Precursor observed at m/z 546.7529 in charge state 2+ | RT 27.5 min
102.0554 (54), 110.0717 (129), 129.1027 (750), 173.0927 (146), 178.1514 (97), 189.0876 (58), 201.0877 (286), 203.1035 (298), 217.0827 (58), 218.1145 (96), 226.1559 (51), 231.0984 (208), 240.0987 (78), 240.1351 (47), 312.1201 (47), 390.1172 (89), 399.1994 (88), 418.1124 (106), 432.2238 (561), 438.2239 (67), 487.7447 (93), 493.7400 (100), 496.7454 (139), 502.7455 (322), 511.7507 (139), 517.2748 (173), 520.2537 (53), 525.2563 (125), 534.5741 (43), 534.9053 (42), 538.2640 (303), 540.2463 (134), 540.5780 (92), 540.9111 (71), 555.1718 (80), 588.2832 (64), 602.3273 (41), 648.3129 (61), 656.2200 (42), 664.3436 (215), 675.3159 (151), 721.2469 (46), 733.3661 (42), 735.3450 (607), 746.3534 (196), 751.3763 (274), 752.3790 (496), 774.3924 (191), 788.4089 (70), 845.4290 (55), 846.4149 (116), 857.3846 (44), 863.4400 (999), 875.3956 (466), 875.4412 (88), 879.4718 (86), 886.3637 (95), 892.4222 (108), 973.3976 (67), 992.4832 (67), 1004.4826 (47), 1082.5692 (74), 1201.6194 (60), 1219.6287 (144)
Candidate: AEKAGMSAEQA [99%]
Modified residues: none | Molecular formula: C43H73N13O18S | Precursor error: -0.4 ppm | Backbone bonds with an ion: 5 of 10 | Protein match: Glutathione S-transferase kappa 1 (GSTK1, Q9Y2Q3) | Neutral mass: 1091.491 Da | Order taken from the database: A1-E2, K3-M6, Q10-A11
Assigned peaks: b9 = 875.40, b2 = 201.09, b8 = 746.35, b7 = 675.32, a2 = 173.09, y9 = 892.42, y2 = 218.11, b6 = 588.28, E immonium = 102.06, b9-H2O = 857.38
Further peaks fit a co-eluting peptide: TEKSRWSEA (2+), giving b2 = 231.10, b5 = 602.33, y5 = 648.31, y6 = 735.35, b6 = 788.41, y7 = 863.44, b7 = 875.44, y8 = 992.48, b8 = 1004.48

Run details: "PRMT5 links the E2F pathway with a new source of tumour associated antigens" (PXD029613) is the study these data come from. In terms of species, the sample is from Homo sapiens. No protease step here; the peptides were measured undigested. Acquisition instrument: Orbitrap Fusion Lumos.